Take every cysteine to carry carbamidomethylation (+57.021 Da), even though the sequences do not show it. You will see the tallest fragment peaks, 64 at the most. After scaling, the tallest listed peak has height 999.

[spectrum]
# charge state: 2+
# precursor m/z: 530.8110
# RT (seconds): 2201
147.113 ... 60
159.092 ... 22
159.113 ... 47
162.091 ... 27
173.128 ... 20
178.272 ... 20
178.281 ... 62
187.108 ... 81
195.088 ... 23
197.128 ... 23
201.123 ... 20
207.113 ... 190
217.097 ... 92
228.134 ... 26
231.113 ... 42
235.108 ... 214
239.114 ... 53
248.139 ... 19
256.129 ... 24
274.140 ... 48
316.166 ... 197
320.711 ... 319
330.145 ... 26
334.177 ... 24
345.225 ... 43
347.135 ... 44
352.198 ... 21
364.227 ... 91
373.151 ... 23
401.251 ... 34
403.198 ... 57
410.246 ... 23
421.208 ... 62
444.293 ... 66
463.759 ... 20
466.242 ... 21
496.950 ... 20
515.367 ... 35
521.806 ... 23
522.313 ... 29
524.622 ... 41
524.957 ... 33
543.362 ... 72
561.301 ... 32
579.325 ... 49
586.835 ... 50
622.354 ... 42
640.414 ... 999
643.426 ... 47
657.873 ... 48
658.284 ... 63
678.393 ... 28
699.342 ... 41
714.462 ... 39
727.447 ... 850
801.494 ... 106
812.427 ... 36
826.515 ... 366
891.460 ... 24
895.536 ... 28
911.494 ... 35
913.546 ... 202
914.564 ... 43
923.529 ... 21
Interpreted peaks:
345.225 → y3
444.293 → y4
543.362 → y5
640.414 → y6
320.711 → y6++
727.447 → y7
364.227 → y7++
826.515 → y8
913.546 → y9
235.108 → b2
334.177 → b3
421.208 → b4
895.536 → y9-H2O
217.097 → b2-H2O
316.166 → b3-H2O
403.198 → b4-H2O
207.113 → a2
521.806 → parent-H2O++
159.113 → int SV-CO
187.108 → int SV
197.128 → int PV
256.129 → int SVS-H2O
274.140 → int SVS
Best match: FSVSPVVRVA
Est. probability: 0.99
Theoretical neutral mass: 1059.6077 Da | Precursor error: -0.2 ppm | Explained intensity: 74% | Backbone bonds with an ion: 7 of 9 | Precursor neutral mass: 1059.607 Da | Order not shown by the fragments: R8-A10

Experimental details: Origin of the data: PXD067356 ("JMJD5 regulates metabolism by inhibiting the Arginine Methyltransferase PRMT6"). Organisms in this study: Homo sapiens and Mus musculus. Recorded for this sample: genotype: JMJD5 catalytically dead mutant. Proteins were cut into peptides with trypsin. Mass spectrometer: Orbitrap Fusion Lumos. Fragmentation method: HCD.